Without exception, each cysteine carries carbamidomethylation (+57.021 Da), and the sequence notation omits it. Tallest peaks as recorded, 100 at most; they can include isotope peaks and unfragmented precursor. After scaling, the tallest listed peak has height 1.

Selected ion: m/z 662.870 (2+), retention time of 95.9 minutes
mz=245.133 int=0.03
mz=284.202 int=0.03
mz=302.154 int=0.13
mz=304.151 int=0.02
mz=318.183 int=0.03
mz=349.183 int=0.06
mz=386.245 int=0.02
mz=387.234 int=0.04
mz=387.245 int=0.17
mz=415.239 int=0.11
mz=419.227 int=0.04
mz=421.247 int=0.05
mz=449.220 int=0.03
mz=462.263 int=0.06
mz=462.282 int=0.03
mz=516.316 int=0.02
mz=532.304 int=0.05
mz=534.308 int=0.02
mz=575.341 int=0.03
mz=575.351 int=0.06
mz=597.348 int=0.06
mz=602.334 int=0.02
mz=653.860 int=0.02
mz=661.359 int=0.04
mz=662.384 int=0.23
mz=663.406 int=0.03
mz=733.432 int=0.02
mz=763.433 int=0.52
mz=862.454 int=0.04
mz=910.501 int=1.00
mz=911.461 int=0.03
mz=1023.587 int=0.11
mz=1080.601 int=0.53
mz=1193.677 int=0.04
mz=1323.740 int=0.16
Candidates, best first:
  MLGIFTSLLSSR, 99%
Modified residues: none | Elemental formula: C59H101N15O17S | Theoretical neutral mass: 1323.7221 Da | Bond coverage: 8 of 11 | Protein: Uncharacterized protein (A0A6M4B796) | Precursor neutral mass: 1323.725 Da | Order taken from the database: T6-S7, S10-R12
Fragment ions: 245.133 is b2, 302.154 is b3, 318.183 is internal-GIF, 349.183 is y3, 387.245 is a4, 415.239 is b4, 419.227 is internal-GIFT, 462.263 is y4, 575.351 is y5, 597.348 is y11^2+, 653.860 is prec-18^2+, 763.433 is y7, 910.501 is y8, 1023.587 is y9, 1080.601 is y10, 1193.677 is y11

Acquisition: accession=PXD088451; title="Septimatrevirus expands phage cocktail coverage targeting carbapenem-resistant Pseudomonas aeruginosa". Peptides were generated by digestion with trypsin. The mass spectrometer used for acquisition was timsTOF HT.